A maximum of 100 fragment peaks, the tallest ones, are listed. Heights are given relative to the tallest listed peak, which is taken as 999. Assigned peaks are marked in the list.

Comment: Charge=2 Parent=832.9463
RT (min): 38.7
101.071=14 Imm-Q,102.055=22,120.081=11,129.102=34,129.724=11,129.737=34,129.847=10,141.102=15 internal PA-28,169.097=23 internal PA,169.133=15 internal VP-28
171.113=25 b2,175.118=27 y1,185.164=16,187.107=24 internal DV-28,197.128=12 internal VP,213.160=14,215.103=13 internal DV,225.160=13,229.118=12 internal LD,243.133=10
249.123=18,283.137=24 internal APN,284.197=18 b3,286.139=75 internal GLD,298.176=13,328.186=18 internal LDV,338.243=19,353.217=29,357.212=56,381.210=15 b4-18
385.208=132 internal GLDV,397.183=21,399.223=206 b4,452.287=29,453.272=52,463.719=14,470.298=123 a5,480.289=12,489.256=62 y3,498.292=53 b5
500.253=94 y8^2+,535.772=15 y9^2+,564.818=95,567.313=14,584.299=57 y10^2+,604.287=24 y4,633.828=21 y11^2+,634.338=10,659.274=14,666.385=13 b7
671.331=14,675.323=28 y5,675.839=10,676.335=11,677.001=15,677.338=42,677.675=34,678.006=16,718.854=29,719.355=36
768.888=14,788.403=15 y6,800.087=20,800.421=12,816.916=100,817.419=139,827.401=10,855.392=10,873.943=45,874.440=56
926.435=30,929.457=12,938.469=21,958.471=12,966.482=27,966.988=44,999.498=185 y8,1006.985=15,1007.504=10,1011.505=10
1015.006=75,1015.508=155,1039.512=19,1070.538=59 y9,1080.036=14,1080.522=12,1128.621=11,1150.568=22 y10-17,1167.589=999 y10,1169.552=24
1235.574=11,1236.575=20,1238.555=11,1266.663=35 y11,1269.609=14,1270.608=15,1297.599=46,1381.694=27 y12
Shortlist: {"LGLDVPAPNLADWQR": "99%"}
Mods: none
Theoretical neutral mass: 1663.8682 Da
Mass error: +5.9 ppm
Cleavages seen: 11 of 14
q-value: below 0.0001
Source protein: CTP synthase (pyrG, B2ULX0)
Species: Akkermansia muciniphila
Stretches of unproven order: L1-G2, P8-N9, W13-Q14
Likely also present: SGGDEGRPVALEEPGQNPVSAAFRQVAEQCAR, 4+, precursor 832.16. Ions: 659.274 = b7 | 855.392 = b9 | 926.435 = b10 | 1039.512 = b11 | 1297.599 = b13

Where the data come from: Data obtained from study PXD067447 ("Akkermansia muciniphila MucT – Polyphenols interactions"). organism=Akkermansia muciniphila ATCC BAA-835. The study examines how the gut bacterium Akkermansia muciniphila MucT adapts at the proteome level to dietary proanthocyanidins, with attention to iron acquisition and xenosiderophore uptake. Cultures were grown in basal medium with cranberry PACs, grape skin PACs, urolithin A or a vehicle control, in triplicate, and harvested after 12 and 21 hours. Experimental condition: strain: MucT (ATCC BAA-835); material: cells; medium: basal medium; treatment: vehicle control; time: 12 h. Proteolysis was carried out with trypsin. Fragment spectra were generated by HCD and measured on Orbitrap Exploris 480.